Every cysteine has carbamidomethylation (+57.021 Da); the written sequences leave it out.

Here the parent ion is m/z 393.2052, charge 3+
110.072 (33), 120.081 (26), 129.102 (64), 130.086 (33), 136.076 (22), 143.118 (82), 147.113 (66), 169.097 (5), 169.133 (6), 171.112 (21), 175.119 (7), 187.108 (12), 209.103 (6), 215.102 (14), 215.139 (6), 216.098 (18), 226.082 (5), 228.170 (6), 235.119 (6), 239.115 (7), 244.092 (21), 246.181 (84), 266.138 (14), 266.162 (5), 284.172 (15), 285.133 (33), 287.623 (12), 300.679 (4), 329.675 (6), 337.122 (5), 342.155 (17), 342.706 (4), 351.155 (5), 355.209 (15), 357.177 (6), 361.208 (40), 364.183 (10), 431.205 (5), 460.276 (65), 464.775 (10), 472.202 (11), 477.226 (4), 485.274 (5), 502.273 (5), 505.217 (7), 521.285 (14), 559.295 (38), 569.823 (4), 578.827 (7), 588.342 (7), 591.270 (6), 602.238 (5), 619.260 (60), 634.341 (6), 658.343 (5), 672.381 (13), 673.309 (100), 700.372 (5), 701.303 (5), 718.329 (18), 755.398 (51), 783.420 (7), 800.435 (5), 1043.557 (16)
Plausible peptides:
1. FHGYNVVDVK 0.99
Monoisotopic mass: 1176.5928 Da | Error: +0.9 ppm | Protein match: RRM domain-containing protein (NEMVEDRAFT_v1g246169, A7SMA3) | Species: Nematostella vectensis | Observed mass: 1176.594 Da | Order not shown by the fragments: F1-H2
Assigned peaks:
* 110.072 = immonium H
* 120.081 = immonium F
* 129.102 = y1-H2O
* 130.086 = y1-NH3
* 136.076 = immonium Y
* 147.113 = y1
* 187.108 = internal VD-CO
* 215.102 = internal VD
* 228.170 = y2-H2O
* 246.181 = y2
* 285.133 = b2
* 342.155 = b3
* 351.155 = b6-NH3^2
* 361.208 = y3
* 460.276 = y4
* 477.226 = a4
* 505.217 = b4
* 591.270 = a5
* 602.238 = b5-NH3
* 619.260 = b5
* 701.303 = b6-NH3
* 718.329 = b6

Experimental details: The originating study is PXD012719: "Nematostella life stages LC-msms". The sample originates from Nematostella vectensis. Proteins were proteolysed with trypsin. What were the spectra measured on? Q Exactive. These are deconvoluted peaks, so an ion of higher charge, the precursor included, can appear at its 1+ m/z.